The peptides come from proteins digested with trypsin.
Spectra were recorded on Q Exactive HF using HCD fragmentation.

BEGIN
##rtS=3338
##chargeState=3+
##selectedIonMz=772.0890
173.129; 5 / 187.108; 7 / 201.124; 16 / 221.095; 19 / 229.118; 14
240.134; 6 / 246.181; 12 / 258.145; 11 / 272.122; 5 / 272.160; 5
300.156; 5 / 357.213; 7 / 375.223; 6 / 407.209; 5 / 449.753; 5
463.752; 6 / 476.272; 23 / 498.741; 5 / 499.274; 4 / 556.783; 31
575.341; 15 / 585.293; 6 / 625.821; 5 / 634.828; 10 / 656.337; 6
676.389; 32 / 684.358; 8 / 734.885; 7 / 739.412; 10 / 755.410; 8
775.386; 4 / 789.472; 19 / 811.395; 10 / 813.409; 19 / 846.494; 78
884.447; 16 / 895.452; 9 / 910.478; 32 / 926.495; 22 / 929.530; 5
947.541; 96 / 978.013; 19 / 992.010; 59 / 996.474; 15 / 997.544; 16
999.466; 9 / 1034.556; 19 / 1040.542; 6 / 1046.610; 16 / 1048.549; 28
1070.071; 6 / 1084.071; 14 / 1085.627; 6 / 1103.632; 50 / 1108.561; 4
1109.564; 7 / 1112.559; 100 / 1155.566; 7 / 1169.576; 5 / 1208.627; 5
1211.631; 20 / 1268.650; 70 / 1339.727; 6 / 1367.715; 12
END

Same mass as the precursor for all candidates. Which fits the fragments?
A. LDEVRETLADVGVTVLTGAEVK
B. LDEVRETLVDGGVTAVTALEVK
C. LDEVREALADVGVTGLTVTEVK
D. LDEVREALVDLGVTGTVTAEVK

Option C: LDEVREALADVGVTGLTVTEVK. b and y ion matches: 4 for A, 4 for B, 24 for C and 8 for D.

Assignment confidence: 0.99
Fragment ions: 201.124 = a2, 229.118 = b2, 240.134 = int(GVT-H2O), 246.181 = y2, 258.145 = int(GVT), 272.122 = int(DVG), 272.160 = int(TGL), 300.156 = int(LAD), 357.213 = y3-H2O, 375.223 = y3, 407.209 = b7++, 463.752 = b8++, 476.272 = y4, 499.274 = b9++, 556.783 = b10++, 575.341 = y5, 625.821 = b12-H2O++, 634.828 = b12++, 676.389 = y6, 684.358 = b13++, 734.885 = b14++, 789.472 = y7, 813.409 = b7, 846.494 = y8, 926.495 = b8, 947.541 = y9, 1046.610 = y10, 1085.627 = y11-H2O, 1103.632 = y11, 1112.559 = b10, 1211.631 = b11, 1268.650 = b12, 1339.727 = a13, 1367.715 = b13